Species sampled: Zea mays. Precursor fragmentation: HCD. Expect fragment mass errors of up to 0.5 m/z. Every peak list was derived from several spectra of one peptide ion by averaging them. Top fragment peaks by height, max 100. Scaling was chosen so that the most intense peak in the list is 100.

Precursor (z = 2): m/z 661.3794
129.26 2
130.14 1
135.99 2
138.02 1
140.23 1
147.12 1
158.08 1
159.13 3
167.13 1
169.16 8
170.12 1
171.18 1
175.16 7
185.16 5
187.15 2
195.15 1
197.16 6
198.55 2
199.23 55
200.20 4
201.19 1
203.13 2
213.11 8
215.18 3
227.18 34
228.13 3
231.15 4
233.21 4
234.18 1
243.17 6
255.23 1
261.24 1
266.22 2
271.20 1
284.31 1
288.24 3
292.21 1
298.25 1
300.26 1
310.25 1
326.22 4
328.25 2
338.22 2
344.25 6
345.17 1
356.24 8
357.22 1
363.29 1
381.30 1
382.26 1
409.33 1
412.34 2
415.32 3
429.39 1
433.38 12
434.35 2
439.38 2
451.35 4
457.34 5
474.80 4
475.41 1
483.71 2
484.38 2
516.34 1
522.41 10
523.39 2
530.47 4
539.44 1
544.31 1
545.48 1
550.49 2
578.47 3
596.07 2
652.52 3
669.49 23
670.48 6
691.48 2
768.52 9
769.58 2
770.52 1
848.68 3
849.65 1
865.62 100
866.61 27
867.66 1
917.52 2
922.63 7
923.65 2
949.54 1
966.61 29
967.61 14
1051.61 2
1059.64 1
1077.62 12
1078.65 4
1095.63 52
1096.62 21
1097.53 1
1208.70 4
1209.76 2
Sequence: LLETPVFAYLR, 99%
Modifications: none; Chemical formula: C64H100N14O16; Theoretical neutral mass: 1320.7442 Da; Order not shown by the fragments: none
Assignments: 175.16: y1, 199.23: a2, 227.18: b2, 288.24: y2, 328.25: a3, 356.24: b3, 357.22: b3 13C, 433.38: y7²⁺ or y3-H2O, 451.35: y3, 457.34: b4, 522.41: y4, 523.39: y4 13C, 669.49: y5, 670.48: y5 13C, 768.52: y6, 769.58: y6 13C, 865.62: y7, 866.61: y7 13C, 966.61: y8, 967.61: y8 13C, 1077.62: y9-H2O, 1095.63: y9, 1096.62: y9 13C, 1208.70: y10, 1209.76: y10 13C